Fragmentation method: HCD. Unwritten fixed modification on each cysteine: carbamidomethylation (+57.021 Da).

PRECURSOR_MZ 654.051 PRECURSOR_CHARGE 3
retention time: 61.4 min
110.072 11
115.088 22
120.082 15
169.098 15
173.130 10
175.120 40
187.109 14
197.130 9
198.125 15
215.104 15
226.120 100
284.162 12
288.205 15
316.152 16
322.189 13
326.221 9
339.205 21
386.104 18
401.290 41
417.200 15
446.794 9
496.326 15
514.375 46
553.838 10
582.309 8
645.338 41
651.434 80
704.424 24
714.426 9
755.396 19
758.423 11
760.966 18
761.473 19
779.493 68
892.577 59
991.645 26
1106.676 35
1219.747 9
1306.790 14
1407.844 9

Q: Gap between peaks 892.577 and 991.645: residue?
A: The step is 99.068; valine (V) has residue mass 99.068 and matches it.

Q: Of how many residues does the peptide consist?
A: The peptide is 17 residues long.

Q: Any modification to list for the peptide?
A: None to report.

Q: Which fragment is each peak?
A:
175.12 → y_1 +R
288.21 → y_2 +I
401.29 → y_3 +L
514.38 → y_4 +I
651.43 → y_5 +H
326.22 → y_5^2+
779.49 → y_6 +Q
892.58 → y_7 +L
446.79 → y_7^2+
991.65 → y_8 +V
496.33 → y_8^2+
1106.68 → y_9 +D
553.84 → y_9^2+
1306.79 → y_11 +SL
1407.84 → y_12 +T
704.42 → y_12^2+
760.97 → y_13^2+ +I
215.10 → b_2 +VD
187.11 → a_2
284.16 → a_3
198.13 → int. PQ-28
226.12 → int. PQ
316.15 → int. SLD
339.21 → int. PQI
417.20 → int. TSLD
110.07 → imm. H
761.47 → y_13^2+ iso1

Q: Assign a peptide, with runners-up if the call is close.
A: VDPQITSLDVLQHILIR
P(correct): 0.99

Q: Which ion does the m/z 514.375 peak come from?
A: The annotation at m/z 514.375 is y_4, which stands for the last 4 residues (ILIR), charge 1+.